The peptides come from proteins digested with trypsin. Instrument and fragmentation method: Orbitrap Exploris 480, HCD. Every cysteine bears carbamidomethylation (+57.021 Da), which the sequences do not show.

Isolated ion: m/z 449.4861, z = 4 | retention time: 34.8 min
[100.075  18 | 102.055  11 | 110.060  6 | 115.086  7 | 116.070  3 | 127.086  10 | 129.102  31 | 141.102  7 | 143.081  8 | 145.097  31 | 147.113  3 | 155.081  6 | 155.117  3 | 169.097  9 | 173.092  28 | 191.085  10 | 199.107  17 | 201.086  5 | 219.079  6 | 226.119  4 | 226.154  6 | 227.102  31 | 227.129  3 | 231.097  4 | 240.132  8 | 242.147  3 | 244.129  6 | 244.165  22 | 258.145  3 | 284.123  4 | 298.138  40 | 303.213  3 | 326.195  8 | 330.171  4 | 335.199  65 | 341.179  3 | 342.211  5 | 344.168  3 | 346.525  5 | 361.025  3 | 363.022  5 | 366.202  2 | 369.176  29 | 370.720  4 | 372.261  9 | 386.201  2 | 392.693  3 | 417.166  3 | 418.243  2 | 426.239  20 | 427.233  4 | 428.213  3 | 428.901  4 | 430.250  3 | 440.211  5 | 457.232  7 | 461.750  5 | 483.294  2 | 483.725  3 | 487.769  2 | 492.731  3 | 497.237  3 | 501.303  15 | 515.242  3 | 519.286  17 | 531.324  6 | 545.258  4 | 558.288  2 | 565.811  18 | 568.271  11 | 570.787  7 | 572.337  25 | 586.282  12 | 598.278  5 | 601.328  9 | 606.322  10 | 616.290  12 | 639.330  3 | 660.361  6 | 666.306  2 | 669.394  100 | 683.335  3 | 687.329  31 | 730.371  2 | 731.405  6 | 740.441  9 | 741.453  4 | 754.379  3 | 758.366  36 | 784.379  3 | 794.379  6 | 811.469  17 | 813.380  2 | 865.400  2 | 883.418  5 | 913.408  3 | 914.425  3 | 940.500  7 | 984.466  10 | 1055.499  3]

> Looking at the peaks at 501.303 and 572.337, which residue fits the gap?
It works out to 71.034, which fits alanine (A) (residue mass 71.037).

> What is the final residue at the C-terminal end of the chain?
K (lysine).

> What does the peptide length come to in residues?
18 residues long.

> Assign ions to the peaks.
147.113 y1 +K, 244.165 y2 +P, 372.261 y3 +K, 501.303 y4 +E, 572.337 y5 +A, 669.394 y6 +P, 335.199 y6^2+, 740.441 y7 +A, 370.720 y7^2+, 811.469 y8 +A, 940.500 y9 +E, 519.286 y10^2+ +P, 346.525 y10^3+, 173.092 b2 +AT, 417.166 b4 +ED, 545.258 b5 +K, 616.290 b6 +A, 687.329 b7 +A, 344.168 b7^2+, 758.366 b8 +A, 428.213 b9^2+ +P, 984.466 b10 +E, 492.731 b10^2+, 1055.499 b11 +A, 129.102 y1-18, 226.154 y2-18, 483.294 y4-18, 242.147 y4-18^2+, 326.195 y6-18^2+, 461.750 y9-18^2+, 155.081 b2-18, 284.123 b3-18, 598.278 b6-18, 483.725 b10-18^2+, 145.097 a2, 730.371 a8, 115.086 AA-28 internal, 141.102 AP-28 internal, 143.081 AA internal, 169.097 AP internal, 199.107 PE-28 internal, 201.086 EA internal, 227.102 PE internal, 231.097 TE internal, 240.132 AAP internal, 244.129 DK internal, 258.145 EK internal, 298.138 APE internal, 342.211 KAAA internal, 369.176 AAPE internal, 386.201 DKAA internal, 102.055 immonium E

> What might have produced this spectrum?
1) ATEDKAAAPEAAPAEKPK (near certain)

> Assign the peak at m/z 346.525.
The m/z 346.525 peak is y10^3+, meaning the last 10 residues (PEAAPAEKPK), charge 3+.

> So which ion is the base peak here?
You are looking at y6 at m/z 669.394, which corresponds to the last 6 residues (PAEKPK), charge 1+.

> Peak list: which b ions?
b2, b4, b5, b6, b7, b8, b9, b10 and b11.

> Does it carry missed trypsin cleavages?
1 found, after K5.